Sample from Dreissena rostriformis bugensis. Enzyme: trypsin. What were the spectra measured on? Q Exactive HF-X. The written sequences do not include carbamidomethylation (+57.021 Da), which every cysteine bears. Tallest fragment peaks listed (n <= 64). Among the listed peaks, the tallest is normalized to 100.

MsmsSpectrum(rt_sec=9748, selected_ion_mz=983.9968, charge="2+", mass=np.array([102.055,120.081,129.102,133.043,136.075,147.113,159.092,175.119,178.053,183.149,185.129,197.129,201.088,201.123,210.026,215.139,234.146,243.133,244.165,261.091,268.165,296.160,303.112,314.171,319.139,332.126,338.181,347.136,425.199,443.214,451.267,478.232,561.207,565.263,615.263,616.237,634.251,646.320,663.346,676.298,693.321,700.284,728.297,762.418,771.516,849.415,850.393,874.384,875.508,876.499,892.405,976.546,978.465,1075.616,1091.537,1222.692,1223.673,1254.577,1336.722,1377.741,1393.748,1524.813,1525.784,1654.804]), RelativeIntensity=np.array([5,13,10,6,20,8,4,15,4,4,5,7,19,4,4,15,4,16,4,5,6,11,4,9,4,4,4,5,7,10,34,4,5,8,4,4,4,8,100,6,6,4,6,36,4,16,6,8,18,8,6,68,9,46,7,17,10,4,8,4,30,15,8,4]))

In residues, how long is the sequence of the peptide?
17 amino acid residues.

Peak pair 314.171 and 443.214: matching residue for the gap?
Here the gap is 129.043, a match for glutamate (E) with its residue mass of 129.043.

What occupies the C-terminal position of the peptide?
R, that is, arginine.

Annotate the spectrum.
175.12 is y1, 338.18 is y2, 451.27 is y3, 663.35 is y5, 762.42 is y6, 875.51 is y7, 976.55 is y8, 1075.62 is y9, 1222.69 is y10, 1336.72 is y11, 1393.75 is y12, 243.13 is b2, 314.17 is b3, 443.21 is b4, 646.32 is y5-NH3, 296.16 is b3-H2O, 425.20 is b4-H2O, 728.30 is b7-NH3, 874.38 is b8-H2O, 102.06 is a1, 215.14 is a2, 185.13 is LA internal, 197.13 is VP internal, 201.09 is AE internal, 201.12 is VT internal, 261.09 is EM internal, 303.11 is MGN internal, 319.14 is GNF internal, 332.13 is AEM internal, 120.08 is imm(F), 136.08 is imm(Y)

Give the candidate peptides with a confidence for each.
ELAEMGNFVTLVPDLYR
Confidence: 0.99
Other contenders: -

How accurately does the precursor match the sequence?
The m/z calculates to 984.0008, so the error is -4.0 ppm.